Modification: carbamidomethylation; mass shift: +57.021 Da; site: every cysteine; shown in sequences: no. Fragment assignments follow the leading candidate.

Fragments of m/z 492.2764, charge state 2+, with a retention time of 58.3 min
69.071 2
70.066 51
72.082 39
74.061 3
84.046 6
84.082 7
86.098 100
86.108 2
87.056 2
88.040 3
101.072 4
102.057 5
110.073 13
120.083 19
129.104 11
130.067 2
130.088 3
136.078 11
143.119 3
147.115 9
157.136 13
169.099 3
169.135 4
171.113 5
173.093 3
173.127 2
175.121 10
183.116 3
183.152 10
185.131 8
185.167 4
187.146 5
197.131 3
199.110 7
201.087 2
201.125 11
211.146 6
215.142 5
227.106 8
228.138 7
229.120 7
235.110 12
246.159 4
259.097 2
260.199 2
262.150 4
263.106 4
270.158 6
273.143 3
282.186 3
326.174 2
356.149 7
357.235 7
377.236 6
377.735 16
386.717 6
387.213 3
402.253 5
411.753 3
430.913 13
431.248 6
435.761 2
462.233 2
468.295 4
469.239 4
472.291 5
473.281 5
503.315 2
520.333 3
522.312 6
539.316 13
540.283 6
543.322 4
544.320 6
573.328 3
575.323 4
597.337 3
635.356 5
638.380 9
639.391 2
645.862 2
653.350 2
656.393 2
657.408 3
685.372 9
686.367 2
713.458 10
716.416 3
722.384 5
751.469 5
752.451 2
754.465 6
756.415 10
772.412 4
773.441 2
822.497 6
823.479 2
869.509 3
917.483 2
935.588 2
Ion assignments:
y1	175.121
y2	262.150
y4	522.312
y5	685.372
y6	756.415
y7	869.509
b3	228.138
b5	462.233
b7	722.384
y3-H2O	357.235
a2	87.056
immonium L/I	86.098
immonium F	120.083
immonium Y	136.078
Sequences that fit:
#1 GGIAYFLSR (35%)

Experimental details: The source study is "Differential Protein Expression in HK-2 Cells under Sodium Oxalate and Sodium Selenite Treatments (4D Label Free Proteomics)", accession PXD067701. Sample source (organism): Homo sapiens. Digestion: trypsin. For these measurements the instrument was Q Exactive and fragmentation was done by HCD.